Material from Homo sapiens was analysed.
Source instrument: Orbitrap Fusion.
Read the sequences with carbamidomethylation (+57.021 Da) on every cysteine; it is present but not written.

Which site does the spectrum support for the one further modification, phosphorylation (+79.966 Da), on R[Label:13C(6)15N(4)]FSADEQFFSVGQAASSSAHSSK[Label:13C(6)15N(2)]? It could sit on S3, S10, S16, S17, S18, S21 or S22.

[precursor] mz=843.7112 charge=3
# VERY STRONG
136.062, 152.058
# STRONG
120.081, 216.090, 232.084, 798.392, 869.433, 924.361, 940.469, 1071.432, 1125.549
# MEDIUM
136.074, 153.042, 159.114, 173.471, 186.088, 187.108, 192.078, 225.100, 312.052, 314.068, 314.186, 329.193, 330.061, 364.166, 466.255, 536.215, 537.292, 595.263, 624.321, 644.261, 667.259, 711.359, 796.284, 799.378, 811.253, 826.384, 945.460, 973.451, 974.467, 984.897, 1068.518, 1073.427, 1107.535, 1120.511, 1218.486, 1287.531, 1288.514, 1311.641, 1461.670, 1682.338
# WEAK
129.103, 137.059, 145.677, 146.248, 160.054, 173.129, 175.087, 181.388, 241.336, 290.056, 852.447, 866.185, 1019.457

Compatible with b5 at 667.259, b7 at 924.361 and b8 at 1071.432: S3. Not compatible: S10. The ions y9 at 869.433, b7 at 924.361 and y12 at 1125.549 fit S3 and not S16. There is a fit between y9 at 869.433, b7 at 924.361 and y12 at 1125.549 and S3, and none between y9 at 869.433, b7 at 924.361 and y12 at 1125.549 and S17. Position of the modification: S3. Written out: R[Label:13C(6)15N(4)]FS[Phospho]ADEQFFSVGQAASSSAHSSK[Label:13C(6)15N(2)].

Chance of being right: 0.99
Ion assignments: F immonium at 120.081, y12 at 1125.549, b7 at 924.361, y9 at 869.433, y10 at 940.469, b8 at 1071.432, y8 at 798.392, b10-H2O at 1287.531, y4 at 466.255, b7-H3PO4 at 826.384, y7 at 711.359, b10-H2O^2 at 644.261, y3 at 329.193, b8-H3PO4 at 973.451, int GQ at 186.088, b10-NH3 at 1288.514, b2 at 314.186, int SV-CO at 159.114, b5 at 667.259, b8-H3PO4 13C at 974.467, b9-H3PO4 at 1120.511, int HS at 225.100, y11 at 1068.518, y14 at 1311.641, y6 at 624.321, y12-H2O at 1107.535, b9 at 1218.486, b8^2 at 536.215, b6 at 796.284, y5 at 537.292, int SV at 187.108